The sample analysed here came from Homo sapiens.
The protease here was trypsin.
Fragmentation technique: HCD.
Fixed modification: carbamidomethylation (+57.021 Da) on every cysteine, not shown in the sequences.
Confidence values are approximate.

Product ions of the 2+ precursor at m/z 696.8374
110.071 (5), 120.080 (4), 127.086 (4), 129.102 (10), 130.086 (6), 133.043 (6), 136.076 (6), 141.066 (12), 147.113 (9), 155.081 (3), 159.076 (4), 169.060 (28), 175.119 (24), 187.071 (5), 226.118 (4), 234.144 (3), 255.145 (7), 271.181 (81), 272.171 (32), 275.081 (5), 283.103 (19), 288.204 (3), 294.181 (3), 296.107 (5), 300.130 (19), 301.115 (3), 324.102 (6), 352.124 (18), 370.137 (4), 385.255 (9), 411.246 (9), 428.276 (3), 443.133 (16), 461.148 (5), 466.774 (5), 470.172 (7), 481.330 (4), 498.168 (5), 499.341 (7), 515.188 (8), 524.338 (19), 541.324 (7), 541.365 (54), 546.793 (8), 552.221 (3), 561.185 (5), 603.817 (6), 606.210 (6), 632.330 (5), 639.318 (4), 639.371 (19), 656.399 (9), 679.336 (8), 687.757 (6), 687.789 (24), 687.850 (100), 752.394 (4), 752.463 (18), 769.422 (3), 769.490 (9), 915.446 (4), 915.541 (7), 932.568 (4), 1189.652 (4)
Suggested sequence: [+42.0106]-SGNCYLDIRPR, probability 0.99
Mods: acetylation on the N-terminus
Formula: C58H93N19O19S
Error: -1.0 ppm
Matched intensity: 53%
Cleavages seen: 9 of 10
Protein: Fibrillin-1 (FBN1, P35555)
Order taken from the database: Y5-L6
Annotated peaks:
133.043 → imm C(cam)
136.076 → imm Y
159.076 → a2
169.060 → b2-H2O
175.119 → y1
187.071 → b2
255.145 → y2-NH3
272.171 → y2
283.103 → b3-H2O
301.115 → b3
411.246 → y3-NH3
428.276 → y3
443.133 → b4-H2O
461.148 → b4
466.774 → y7 2+
524.338 → y4-NH3
541.365 → y4
546.793 → y8 2+
603.817 → y9 2+
606.210 → b5-H2O
632.330 → y10 2+
639.371 → y5-NH3
656.399 → y5
687.850 → p-H2O 2+